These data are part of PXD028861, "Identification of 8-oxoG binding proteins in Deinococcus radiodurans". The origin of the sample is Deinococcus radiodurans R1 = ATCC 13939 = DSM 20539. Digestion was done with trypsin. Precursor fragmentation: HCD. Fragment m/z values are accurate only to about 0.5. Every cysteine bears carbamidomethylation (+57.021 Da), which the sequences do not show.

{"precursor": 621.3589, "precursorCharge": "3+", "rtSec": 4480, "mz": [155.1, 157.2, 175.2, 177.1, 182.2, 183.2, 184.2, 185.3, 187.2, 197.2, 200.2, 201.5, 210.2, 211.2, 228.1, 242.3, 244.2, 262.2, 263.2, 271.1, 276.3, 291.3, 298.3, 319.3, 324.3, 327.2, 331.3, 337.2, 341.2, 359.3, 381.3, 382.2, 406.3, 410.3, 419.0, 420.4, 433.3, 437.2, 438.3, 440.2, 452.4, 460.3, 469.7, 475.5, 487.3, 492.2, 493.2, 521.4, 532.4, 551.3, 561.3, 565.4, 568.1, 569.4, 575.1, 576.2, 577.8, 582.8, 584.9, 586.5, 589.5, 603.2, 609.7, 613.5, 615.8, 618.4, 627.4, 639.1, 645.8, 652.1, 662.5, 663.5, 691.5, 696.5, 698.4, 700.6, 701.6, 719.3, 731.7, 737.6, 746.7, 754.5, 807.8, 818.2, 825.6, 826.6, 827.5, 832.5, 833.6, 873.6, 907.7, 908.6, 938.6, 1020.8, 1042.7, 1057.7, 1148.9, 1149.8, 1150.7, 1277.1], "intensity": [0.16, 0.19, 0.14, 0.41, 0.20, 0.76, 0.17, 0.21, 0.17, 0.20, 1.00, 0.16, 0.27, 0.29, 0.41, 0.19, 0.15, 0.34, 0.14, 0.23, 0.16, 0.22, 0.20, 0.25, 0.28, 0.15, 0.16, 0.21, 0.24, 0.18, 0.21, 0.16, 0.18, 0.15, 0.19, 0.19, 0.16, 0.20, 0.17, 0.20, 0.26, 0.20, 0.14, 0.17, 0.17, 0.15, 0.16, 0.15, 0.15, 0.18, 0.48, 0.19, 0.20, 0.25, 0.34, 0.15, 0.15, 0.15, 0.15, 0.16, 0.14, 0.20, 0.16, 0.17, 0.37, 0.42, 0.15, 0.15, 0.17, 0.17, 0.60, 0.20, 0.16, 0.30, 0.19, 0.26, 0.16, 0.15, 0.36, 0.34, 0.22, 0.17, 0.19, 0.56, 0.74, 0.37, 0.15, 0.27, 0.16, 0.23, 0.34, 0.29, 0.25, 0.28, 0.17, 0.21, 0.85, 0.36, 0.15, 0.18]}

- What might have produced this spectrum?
  QVGSTIKPLLYTTALEK, 0.99

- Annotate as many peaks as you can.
  200.2	a2
210.2	b2-H2O
211.2	b2-NH3
228.1	b2
276.3	y2
406.3	b8 2+
460.3	y4
561.3	y5
569.4	b6-NH3
575.1	y10 2+
586.5	b6
615.8	parent-H2O 3+
639.1	y11 2+
662.5	y6
663.5	y6 isotope
696.5	b7-H2O
737.6	b14 2+
818.2	y15 2+
825.6	y7
826.6	y7 isotope
938.6	y8
1148.9	y10
1149.8	y10 isotope

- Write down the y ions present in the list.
  y2, y4, y5, y6, y7, y8, y10, y11 and y15.

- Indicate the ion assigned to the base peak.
  The peak at m/z 200.2 comes from a2, that is, the first 2 residues (QV), charge 1+, minus CO.